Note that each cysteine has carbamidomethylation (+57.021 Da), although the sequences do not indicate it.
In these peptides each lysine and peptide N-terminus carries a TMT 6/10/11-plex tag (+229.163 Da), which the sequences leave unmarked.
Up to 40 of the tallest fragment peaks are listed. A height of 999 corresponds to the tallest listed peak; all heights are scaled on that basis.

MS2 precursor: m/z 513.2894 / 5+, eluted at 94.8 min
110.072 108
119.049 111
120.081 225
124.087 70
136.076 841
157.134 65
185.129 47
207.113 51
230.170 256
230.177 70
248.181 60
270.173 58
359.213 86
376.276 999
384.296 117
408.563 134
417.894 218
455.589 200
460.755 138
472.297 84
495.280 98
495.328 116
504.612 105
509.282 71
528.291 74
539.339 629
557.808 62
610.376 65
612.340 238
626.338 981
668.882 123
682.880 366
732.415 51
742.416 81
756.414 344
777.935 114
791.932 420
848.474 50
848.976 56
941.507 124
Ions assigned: 376.276 is y1, 539.339 is y2, 270.173 is y2 2+, 610.376 is y3, 359.213 is b1, 472.297 is b2, 460.755 is b5 2+, 509.282 is b6 2+, 557.808 is b7 2+, 626.338 is b8 2+, 417.894 is b8 3+, 682.880 is b9 2+, 455.589 is b9 3+, 756.414 is b10 2+, 504.612 is b10 3+, 791.932 is b11 2+, 528.291 is b11 3+, 848.474 is b12 2+, 941.507 is b14 2+, 157.134 is AI-CO internal, 185.129 is AI internal, 110.072 is immonium H, 120.081 is immonium F, 136.076 is immonium Y, 230.170 is whole tag, 848.976 is b12 2+ M+1
Suggested sequence: ELYERPPHLFAIADAAYK
Match probability: 99%
Could also be: none in contention
Mods: only the fixed ones
Calculated monoisotopic mass: 2561.4048 Da
Mass error: +2.3 ppm
Organism: Homo sapiens

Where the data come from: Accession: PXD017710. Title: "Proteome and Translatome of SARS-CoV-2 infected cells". The material is from Homo sapiens. The sample: run type: fraction series; material: cells; fraction: 5. Peptides were produced with trypsin as the protease. Instrument: Q Exactive HF (fragmentation by HCD).